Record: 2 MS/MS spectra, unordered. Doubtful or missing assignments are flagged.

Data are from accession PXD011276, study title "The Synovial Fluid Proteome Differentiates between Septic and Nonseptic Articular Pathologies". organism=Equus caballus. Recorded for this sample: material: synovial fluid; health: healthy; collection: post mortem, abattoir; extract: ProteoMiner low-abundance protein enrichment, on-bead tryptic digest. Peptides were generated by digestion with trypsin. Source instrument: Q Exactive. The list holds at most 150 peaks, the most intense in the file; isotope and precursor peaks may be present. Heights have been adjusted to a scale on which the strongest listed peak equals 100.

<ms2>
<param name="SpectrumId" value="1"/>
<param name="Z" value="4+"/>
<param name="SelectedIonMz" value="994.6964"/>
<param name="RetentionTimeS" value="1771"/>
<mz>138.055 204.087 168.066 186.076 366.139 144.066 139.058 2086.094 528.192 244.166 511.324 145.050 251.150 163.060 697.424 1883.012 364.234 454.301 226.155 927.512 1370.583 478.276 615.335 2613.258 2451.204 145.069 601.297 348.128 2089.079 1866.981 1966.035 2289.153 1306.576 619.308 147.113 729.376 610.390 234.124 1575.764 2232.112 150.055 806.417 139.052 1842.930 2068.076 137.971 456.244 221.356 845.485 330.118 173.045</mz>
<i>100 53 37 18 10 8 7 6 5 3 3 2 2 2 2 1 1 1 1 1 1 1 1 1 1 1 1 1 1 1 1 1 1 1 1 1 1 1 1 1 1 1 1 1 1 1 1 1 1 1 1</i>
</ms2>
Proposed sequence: LHINHNNLTESVGPLPK carrying about 2093 Da of N-glycan of unsettled composition - highly likely, 90%
Labelled peaks: oxonium HexNAc fragment = 138.055; oxonium HexNAc fragment 13C = 139.058; oxonium HexNAc fragment = 144.066; oxonium HexNAc fragment 13C = 145.069; oxonium HexNAc-2H2O = 168.066; oxonium HexNAc-H2O = 186.076; oxonium HexNAc = 204.087; y(2)-H2O+ = 226.155; y(2)+ = 244.166; b(2)+ = 251.150; b(3)+ = 364.234; oxonium HexHexNAc = 366.139; y(5)+ = 511.324; oxonium Hex2HexNAc = 528.192; y(7)+ = 697.424; Y0+ = 1883.012; Y1+ = 2086.094

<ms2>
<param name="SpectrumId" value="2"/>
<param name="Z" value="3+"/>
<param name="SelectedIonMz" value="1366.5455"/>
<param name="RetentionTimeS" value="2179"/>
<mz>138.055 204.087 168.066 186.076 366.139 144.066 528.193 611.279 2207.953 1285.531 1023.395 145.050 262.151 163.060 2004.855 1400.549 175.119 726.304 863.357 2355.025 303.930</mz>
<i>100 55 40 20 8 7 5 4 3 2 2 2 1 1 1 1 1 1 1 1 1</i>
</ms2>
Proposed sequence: none found